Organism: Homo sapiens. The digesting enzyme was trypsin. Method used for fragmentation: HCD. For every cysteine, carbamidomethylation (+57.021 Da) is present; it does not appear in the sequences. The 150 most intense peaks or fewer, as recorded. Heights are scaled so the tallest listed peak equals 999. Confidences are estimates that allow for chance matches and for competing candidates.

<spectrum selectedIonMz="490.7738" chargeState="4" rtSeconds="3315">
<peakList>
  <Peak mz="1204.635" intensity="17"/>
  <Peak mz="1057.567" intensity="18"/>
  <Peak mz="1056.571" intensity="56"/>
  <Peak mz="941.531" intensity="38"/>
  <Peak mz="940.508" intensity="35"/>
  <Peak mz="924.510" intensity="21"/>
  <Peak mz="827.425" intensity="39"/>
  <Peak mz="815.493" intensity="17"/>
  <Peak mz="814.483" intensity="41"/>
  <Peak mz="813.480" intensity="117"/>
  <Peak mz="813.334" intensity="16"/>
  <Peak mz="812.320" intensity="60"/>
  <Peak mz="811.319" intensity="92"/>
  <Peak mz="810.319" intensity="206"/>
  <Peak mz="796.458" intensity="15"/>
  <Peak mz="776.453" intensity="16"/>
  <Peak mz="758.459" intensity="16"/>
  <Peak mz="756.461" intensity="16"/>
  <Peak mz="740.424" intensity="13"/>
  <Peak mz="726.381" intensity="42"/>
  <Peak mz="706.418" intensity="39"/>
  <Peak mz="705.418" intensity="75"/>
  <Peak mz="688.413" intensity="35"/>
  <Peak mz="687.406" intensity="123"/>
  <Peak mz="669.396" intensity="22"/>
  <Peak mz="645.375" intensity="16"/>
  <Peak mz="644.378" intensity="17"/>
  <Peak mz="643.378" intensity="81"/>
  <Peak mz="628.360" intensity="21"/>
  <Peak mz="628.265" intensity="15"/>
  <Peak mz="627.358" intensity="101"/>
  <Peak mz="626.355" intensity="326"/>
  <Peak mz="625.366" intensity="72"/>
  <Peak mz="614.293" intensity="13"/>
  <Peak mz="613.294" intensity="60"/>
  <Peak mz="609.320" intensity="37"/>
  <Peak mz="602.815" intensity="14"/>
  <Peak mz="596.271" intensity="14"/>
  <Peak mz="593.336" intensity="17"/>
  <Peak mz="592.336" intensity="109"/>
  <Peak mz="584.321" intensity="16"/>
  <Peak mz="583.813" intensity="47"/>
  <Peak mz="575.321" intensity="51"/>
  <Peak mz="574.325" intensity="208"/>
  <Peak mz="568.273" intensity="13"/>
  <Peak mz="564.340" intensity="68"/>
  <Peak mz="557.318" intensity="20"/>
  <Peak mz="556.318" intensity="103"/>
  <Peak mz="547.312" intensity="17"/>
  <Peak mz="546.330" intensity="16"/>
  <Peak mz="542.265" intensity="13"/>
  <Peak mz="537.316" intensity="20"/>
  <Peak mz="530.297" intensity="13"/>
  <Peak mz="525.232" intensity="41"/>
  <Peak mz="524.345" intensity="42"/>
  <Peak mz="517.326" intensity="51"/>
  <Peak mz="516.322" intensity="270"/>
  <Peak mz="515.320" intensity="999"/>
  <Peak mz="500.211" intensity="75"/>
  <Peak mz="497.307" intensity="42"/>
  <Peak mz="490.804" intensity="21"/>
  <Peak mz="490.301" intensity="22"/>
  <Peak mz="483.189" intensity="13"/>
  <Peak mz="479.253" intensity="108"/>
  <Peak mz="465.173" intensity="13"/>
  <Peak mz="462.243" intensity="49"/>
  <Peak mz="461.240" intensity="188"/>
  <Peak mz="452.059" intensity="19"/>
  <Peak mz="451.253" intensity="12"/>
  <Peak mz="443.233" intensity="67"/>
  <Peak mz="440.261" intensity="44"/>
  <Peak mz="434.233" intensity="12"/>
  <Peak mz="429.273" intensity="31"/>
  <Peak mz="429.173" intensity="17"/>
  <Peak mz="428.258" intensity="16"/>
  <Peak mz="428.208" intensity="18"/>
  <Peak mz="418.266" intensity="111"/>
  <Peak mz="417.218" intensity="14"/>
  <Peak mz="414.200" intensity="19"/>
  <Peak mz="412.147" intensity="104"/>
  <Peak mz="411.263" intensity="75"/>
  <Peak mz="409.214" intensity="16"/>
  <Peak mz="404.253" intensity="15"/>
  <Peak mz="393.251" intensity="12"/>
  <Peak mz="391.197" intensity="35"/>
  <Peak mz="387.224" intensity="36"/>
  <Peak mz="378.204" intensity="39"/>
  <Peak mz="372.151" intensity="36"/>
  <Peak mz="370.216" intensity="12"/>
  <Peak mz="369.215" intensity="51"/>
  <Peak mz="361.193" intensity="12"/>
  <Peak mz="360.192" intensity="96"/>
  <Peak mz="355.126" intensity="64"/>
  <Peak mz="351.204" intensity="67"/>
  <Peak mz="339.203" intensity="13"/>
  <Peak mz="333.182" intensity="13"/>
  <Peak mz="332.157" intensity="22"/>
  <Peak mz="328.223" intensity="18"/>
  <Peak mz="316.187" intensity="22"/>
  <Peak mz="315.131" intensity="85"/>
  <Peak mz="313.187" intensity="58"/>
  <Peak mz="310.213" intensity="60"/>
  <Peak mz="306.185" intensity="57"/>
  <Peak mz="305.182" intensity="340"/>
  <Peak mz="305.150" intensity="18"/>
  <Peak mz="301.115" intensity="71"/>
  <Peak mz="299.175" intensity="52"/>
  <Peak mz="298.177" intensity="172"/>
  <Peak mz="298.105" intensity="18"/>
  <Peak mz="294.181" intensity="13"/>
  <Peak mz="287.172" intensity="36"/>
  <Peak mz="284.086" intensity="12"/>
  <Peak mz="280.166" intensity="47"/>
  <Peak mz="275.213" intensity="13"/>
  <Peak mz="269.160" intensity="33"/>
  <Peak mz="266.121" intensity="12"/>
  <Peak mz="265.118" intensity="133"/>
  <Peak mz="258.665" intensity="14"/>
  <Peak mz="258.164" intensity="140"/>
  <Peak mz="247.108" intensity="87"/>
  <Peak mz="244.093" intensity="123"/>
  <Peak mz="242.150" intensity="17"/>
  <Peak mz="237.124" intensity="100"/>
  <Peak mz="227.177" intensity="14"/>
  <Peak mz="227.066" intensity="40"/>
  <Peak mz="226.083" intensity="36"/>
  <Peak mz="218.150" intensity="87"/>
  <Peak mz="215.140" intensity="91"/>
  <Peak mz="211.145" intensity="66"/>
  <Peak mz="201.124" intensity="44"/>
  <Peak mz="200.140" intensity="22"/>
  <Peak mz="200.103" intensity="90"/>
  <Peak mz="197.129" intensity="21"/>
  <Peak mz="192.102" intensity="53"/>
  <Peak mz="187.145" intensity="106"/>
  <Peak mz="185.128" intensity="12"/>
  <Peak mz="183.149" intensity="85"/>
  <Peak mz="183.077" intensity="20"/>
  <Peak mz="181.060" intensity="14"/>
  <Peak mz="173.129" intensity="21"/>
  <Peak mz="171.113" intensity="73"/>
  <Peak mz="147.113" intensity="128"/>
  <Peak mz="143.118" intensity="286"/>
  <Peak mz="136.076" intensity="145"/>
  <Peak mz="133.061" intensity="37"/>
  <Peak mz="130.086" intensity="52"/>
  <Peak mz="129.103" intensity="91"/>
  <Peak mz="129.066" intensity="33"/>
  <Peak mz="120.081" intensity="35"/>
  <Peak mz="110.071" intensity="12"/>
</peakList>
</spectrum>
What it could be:
1. YTLTLLAQDQGLQPLSAK 0.99
Modified residues: none
Theoretical neutral mass: 1959.0677 Da
Matched intensity: 74%
Backbone bonds with an ion: 15 of 17
Source protein: Protocadherin-12 (PCDH12, Q9NPG4)
Protein positions: 426-443
Species: Homo sapiens
Observed mass: 1959.066 Da
Order taken from the database: Y1-T2, D9-Q10
Fragment matches: 147.11 = y1 | 218.15 = y2 | 305.18 = y3 | 418.27 = y4 | 515.32 = y5 | 258.16 = y5++ | 643.38 = y6 | 756.46 = y7 | 813.48 = y8 | 1056.57 = y10 | 265.12 = b2 | 378.20 = b3 | 479.25 = b4 | 592.34 = b5 | 705.42 = b6 | 776.45 = b7 | 1204.64 = b11 | 129.10 = y1-H2O | 130.09 = y1-NH3 | 200.14 = y2-H2O | 201.12 = y2-NH3 | 287.17 = y3-H2O | 497.31 = y5-H2O | 625.37 = y6-H2O | 626.36 = y6-NH3 | 313.19 = y6-H2O++ | 796.46 = y8-NH3 | 924.51 = y9-NH3 | 583.81 = y11-H2O++ | 247.11 = b2-H2O | 360.19 = b3-H2O | 461.24 = b4-H2O | 574.33 = b5-H2O | 687.41 = b6-H2O | 237.12 = a2 | 451.25 = a4 | 564.34 = a5 | 143.12 = internal-GL-CO | 171.11 = internal-GL | 183.15 = internal-PL-CO | 185.13 = internal-LA | 187.15 = internal-TL-CO | 197.13 = internal-TL-H2O | 200.10 = internal-AQ | 211.15 = internal-PL | 215.14 = internal-TL | 227.18 = internal-LL | 242.15 = internal-LQ | 244.09 = internal-QD | 280.17 = internal-PLS-H2O | 298.18 = internal-PLS | 301.12 = internal-DQG | 310.21 = internal-LTL-H2O | 315.13 = internal-AQD | 316.19 = internal-TLT | 328.22 = internal-LTL | 339.20 = internal-LQP | 369.22 = internal-PLSA | 372.15 = internal-QDQ | 414.20 = internal-DQGL | 429.17 = internal-QDQG | 429.27 = internal-TLTL | 136.08 = imm Y | 258.67 = y5++ M+1 | 266.12 = b2 M+1 | 306.19 = y3 M+1 | 361.19 = b3-H2O M+1 | 370.22 = internal-PLSA M+1 | 462.24 = b4-H2O M+1 | 516.32 = y5 M+1 | 517.33 = y5 M+2 | 593.34 = b5 M+1 | 627.36 = y6-NH3 M+1 | 628.36 = y6-NH3 M+2 | 644.38 = y6 M+1 | 688.41 = b6-H2O M+1 | 706.42 = b6 M+1 | 814.48 = y8 M+1 | 815.49 = y8 M+2 | 1057.57 = y10 M+1